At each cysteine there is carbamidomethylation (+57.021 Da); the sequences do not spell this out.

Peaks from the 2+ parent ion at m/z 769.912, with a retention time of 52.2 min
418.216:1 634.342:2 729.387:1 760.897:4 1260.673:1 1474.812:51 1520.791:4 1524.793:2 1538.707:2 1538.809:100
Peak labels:
1538.809  precursor
760.897  precursor-H2O(2+)
418.216  b3
1260.673  y10-NH3
Best hit: FNRPFM[Oxidation]VIITER
Conf.: 0.60
Not ruled out: other - 0.40
Observed mass: 1537.809 Da

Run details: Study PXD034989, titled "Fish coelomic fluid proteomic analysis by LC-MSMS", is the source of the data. Digested with trypsin. The peptides were measured on timsTOF Pro.